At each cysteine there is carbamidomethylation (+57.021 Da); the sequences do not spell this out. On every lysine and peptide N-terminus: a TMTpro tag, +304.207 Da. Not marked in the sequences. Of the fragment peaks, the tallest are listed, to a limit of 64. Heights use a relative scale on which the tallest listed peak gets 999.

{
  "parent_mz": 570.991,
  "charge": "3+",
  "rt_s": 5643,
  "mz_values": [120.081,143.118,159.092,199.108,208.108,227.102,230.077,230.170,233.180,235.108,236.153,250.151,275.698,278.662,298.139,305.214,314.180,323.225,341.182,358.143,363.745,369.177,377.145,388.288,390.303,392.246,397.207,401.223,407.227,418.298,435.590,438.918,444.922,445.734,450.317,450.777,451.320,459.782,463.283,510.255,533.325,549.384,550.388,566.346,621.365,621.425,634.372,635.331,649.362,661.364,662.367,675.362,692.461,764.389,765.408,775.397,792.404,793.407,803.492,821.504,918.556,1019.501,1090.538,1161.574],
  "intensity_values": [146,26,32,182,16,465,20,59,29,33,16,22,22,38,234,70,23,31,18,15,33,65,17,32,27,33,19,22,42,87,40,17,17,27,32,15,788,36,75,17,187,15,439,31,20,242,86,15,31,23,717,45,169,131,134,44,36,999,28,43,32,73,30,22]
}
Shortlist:
1) IDEMPEAAVK [99%]
Matched intensity: 80%
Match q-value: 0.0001
Neutral mass: 1709.951 Da
Residues whose order the peaks leave open: none
Peaks accounted for: y1 (451.32), y2 (550.39), y2²⁺ (275.70), y3 (621.43), y4 (692.46), y5 (821.50), y6 (918.56), y6²⁺ (459.78), b1 (418.30), b2 (533.33), b3 (662.37), b4 (793.41), b6 (1019.50), b7 (1090.54), b8 (1161.57), y5-H2O (803.49), y6-H2O²⁺ (450.78), b4-H2O (775.40), a1 (390.30), a3 (634.37), a4 (765.41), internal PE-CO (199.11), internal PE (227.10), internal PEA (298.14), internal EMP (358.14), internal PEAA (369.18), whole tag (305.21)

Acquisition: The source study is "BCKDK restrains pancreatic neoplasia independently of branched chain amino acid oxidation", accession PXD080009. Sampled organism(s): Mus musculus. Recorded for this sample: material: pancreas tissue; extract: phosphopeptide enrichment (Fe-NTA). Proteins were cut into peptides with trypsin. The measurements used Orbitrap Fusion Lumos as the mass spectrometer and HCD for fragmentation.